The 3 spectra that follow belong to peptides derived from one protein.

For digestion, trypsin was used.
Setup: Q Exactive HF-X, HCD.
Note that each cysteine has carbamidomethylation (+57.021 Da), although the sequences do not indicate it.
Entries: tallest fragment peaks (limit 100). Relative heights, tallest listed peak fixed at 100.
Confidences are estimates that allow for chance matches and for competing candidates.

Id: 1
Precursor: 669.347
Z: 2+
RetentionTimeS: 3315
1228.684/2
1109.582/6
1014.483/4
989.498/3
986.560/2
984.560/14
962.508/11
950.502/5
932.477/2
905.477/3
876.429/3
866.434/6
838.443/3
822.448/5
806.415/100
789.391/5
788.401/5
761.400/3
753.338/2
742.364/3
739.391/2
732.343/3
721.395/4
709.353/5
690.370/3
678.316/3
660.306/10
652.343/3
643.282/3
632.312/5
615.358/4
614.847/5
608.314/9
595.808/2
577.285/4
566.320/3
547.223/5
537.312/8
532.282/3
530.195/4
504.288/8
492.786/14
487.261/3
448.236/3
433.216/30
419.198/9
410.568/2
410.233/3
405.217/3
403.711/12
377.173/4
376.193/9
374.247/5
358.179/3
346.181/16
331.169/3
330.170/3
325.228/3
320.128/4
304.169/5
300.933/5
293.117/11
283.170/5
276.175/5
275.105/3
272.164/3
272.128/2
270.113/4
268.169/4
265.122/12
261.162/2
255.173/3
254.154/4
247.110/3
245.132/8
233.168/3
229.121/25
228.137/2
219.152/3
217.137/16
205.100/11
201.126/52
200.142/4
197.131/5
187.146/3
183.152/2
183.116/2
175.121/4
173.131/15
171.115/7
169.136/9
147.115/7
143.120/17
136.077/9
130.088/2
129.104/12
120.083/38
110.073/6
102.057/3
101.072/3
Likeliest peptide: DIFGVPGDYNLK, 0.99
Assigned peaks:
806.415 → y(7)
201.126 → a(2)
120.083 → imm F
433.216 → b(4)
229.121 → b(2)
346.181 → y(6)-H2O^2
403.711 → y(7)^2
129.104 → y(1)-H2O
205.100 → internal FG
962.508 → y(9)
660.306 → internal PGDYNL
376.193 → b(3)
169.136 → internal VP-CO
136.077 → imm Y
504.288 → a(5)
537.312 → y(4)
147.115 → y(1)
1109.582 → y(10)
304.169 → internal FGV
547.223 → internal PGDYN
197.131 → internal VP
709.353 → y(6)
789.391 → y(7)-NH3
788.401 → y(7)-H2O
374.247 → y(3)
200.142 → internal NL-CO
270.113 → internal PGD
254.154 → internal GVP
905.477 → y(8)
405.217 → a(4)
532.282 → b(5)
358.179 → b(3)-H2O
233.168 → internal IF-CO
652.343 → y(5)
261.162 → internal IF
130.088 → y(1)-NH3
228.137 → internal NL

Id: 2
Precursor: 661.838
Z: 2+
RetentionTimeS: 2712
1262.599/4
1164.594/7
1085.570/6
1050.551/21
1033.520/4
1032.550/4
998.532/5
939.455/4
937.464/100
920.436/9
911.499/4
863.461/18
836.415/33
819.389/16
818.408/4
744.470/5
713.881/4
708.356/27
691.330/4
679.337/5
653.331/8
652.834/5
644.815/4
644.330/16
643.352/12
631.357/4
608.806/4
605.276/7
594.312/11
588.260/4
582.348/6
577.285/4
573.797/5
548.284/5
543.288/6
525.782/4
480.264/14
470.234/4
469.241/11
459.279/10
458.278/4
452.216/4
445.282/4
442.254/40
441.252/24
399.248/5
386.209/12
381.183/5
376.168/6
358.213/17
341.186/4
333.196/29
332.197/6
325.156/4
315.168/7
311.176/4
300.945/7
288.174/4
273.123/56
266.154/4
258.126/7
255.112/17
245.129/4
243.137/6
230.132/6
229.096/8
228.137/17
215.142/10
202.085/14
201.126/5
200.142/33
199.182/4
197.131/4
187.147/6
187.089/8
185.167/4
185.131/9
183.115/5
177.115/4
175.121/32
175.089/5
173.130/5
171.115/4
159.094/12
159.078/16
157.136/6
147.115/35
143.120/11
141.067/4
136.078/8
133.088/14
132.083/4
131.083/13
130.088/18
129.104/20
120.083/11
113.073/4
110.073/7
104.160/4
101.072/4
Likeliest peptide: ASNLTQNNFWK, 0.99
Assigned peaks:
937.464 → y(7)
273.123 → b(3)
147.115 → y(1)
200.142 → internal NL-CO
836.415 → y(6)
333.196 → y(2)
708.356 → y(5)
1050.551 → y(8)
129.104 → y(1)-H2O
130.088 → y(1)-NH3
358.213 → a(4)
228.137 → internal NL
255.112 → b(3)-H2O
819.389 → y(6)-NH3
159.078 → b(2)
480.264 → y(3)
202.085 → internal SN
131.083 → a(2)
386.209 → b(4)
159.094 → imm W
120.083 → imm F
594.312 → y(4)
469.241 → y(7)^2
215.142 → internal LT
920.436 → y(7)-NH3
229.096 → internal NN
1164.594 → y(9)
315.168 → internal SNL
187.147 → internal LT-CO
376.168 → internal NNF
652.834 → precursor-H2O^2
573.797 → y(9)-H2O^2
577.285 → y(4)-NH3
141.067 → b(2)-H2O
245.129 → a(3)
470.234 → b(5)-NH3
691.330 → y(5)-NH3
101.072 → imm Q
1033.520 → y(8)-NH3
197.131 → internal LT-H2O
525.782 → y(8)^2

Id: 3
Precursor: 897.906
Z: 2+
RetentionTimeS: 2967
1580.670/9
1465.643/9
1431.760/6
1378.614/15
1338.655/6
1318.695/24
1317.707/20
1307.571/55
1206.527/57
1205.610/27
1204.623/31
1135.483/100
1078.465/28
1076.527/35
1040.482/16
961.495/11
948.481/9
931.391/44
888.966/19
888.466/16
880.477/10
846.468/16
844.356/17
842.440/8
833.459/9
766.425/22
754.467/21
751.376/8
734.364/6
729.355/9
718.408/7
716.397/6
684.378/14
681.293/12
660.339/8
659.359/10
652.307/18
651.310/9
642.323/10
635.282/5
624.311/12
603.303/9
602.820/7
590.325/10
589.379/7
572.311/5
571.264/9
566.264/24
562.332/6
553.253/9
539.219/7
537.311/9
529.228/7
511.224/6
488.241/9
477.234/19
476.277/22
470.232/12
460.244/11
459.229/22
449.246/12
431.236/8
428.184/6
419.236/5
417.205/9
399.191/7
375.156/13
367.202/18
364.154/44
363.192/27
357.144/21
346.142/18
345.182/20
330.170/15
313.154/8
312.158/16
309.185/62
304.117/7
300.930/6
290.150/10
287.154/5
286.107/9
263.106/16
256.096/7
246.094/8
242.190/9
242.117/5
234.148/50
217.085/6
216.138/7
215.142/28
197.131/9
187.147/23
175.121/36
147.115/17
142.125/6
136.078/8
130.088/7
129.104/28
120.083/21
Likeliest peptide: LTDSATAGFSYDFEDR, 0.99
Assigned peaks:
1135.483 → y(9)
1206.527 → y(10)
1307.571 → y(11)
931.391 → y(7)
175.121 → y(1)
1078.465 → y(8)
215.142 → b(2)
566.264 → y(4)
187.147 → a(2)
120.083 → imm F
844.356 → y(6)
312.158 → b(3)-H2O
1378.614 → y(12)
330.170 → b(3)
375.156 → internal TDSA
470.232 → b(5)-H2O
681.293 → y(5)
460.244 → a(5)
642.323 → b(7)-H2O
290.150 → y(2)
1465.643 → y(13)
488.241 → b(5)
417.205 → b(4)
1580.670 → y(14)
197.131 → b(2)-H2O
286.107 → internal TDS-H2O
136.078 → imm Y
304.117 → internal TDS
399.191 → b(4)-H2O

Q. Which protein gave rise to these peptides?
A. Alpha-keto-acid decarboxylase (RAK27_02495, A0AAW9JPW6, Carnobacterium maltaromaticum).

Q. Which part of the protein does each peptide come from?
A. DIFGVPGDYNLK (19-30), LTDSATAGFSYDFEDR (283-298), ASNLTQNNFWK (352-362).

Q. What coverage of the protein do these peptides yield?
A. The peptides cover 39 of the 548 residues, i.e. 7%.